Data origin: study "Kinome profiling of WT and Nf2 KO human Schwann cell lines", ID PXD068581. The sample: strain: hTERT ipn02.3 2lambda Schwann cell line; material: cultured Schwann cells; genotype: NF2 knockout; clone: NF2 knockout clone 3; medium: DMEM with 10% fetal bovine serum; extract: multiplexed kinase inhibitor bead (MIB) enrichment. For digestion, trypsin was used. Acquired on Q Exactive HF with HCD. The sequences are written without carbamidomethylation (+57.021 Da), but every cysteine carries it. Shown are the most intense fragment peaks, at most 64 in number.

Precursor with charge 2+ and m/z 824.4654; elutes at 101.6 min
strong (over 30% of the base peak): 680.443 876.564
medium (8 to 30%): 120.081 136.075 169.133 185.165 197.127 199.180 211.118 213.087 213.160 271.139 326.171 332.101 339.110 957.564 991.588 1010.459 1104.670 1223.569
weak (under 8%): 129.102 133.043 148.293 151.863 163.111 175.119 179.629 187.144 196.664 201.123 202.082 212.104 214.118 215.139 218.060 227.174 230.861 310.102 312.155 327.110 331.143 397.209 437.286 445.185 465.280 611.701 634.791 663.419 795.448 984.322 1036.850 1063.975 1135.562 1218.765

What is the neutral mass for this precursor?
By the relation M = (m/z − 1.00728) × 2, M is 1646.916 Da.

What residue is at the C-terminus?
R, that is, arginine.

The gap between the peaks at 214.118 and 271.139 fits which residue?
Peak-to-peak difference 57.021; matches glycine (G), residue mass 57.021.

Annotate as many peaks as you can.
175.119 y1
680.443 y6
876.564 y8
991.588 y9
1104.670 y10
214.118 b2
271.139 b3
663.419 y6-NH3
312.155 int(DPV)
326.171 int(LDP)
331.143 int(GCL)
332.101 int(NGC)
445.185 int(NGCL)
133.043 imm. C(cam)

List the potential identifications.
VNGCLLDPVPPVLVR [very strong, 99%]

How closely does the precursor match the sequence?
Error -0.9 ppm vs. calculated m/z 824.4662.

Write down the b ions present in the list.
b2 and b3.

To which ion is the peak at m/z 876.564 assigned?
m/z 876.564 is y8: the last 8 residues (PVPPVLVR), charge 1+.